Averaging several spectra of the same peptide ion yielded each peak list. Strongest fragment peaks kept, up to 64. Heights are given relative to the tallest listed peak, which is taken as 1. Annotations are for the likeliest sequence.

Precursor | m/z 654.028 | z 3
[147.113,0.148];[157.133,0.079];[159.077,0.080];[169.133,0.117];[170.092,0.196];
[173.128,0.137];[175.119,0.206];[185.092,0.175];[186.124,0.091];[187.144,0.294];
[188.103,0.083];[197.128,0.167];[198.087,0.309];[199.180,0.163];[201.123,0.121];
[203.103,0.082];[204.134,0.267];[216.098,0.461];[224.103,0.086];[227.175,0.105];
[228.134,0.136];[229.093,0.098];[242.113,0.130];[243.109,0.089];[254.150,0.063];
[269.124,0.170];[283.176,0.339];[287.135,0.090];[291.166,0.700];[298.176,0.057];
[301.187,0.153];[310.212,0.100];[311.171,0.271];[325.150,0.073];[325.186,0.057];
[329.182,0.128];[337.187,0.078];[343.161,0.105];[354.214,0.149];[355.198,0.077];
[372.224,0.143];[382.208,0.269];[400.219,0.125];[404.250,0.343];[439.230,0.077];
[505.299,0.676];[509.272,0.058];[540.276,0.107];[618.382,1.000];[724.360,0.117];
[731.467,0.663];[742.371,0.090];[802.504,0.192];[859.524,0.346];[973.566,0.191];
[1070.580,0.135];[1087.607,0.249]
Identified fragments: 147.113 = y1 | 204.134 = y2 | 291.166 = y3 | 404.250 = y4 | 505.299 = y5 | 618.382 = y6 | 731.467 = y7 | 802.504 = y8 | 859.524 = y9 | 973.566 = y10 | 1087.607 = y11 | 216.098 = b3 | 329.182 = b4 | 400.219 = b5 | 186.124 = y2-H2O | 1070.580 = y11-NH3 | 198.087 = b3-H2O | 311.171 = b4-H2O | 382.208 = b5-H2O | 439.230 = b6-H2O | 540.276 = b7-H2O | 742.371 = b9-H2O | 188.103 = a3 | 301.187 = a4 | 372.224 = a5 | 159.077 = internal GT | 173.128 = internal LS-CO | 185.092 = internal TT-H2O | 199.180 = internal IL-CO | 201.123 = internal LS | 203.103 = internal TT | 227.175 = internal IL | 228.134 = internal LN | 229.093 = internal NN | 243.109 = internal NGA
Possible identities:
  GGTLAGTTTLNNGAILTLSGK - 99%
Explained intensity: 75%; Taxon: Escherichia coli; Order taken from the database: G1-T3, G6-L10

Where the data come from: The sample is from Escherichia coli. Fragmentation was carried out by HCD.